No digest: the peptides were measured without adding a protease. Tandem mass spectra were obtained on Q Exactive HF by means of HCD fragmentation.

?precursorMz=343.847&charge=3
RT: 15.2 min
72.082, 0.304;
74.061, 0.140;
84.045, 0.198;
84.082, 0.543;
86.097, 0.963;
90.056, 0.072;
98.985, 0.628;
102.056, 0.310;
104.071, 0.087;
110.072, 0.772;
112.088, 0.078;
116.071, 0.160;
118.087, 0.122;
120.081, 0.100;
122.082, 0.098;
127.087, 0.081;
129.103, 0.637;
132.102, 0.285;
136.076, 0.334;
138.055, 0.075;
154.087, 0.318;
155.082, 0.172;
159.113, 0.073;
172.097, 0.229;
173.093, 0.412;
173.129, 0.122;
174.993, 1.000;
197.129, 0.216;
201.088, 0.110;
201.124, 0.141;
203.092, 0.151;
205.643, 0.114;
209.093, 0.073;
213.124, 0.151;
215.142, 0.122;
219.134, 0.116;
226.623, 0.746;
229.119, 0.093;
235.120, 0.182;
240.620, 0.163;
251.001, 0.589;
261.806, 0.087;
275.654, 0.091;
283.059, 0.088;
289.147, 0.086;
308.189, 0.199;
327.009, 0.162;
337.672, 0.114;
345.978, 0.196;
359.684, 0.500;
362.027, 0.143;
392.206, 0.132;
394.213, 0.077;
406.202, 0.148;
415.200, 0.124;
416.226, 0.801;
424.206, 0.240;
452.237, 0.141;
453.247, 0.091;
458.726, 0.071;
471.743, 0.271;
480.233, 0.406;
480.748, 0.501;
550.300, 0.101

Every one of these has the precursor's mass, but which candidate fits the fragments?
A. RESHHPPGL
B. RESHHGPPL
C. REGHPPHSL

C fits best.

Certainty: 0.99
Fragment assignments:
- E-H2O immonium, 84.045
- L/I immonium, 86.097
- E immonium, 102.056
- H immonium, 110.072
- R-NH3 immonium, 112.088
- y1, 132.102
- y2-H2O, 201.124
- y2, 219.134
- b4^2+, 240.620
- y5^2+, 275.654
- b5^2+, 289.147
- b6^2+, 337.672
- b7^2+, 406.202
- a4, 452.237
- y4, 453.247
- b4, 480.233
- y5, 550.300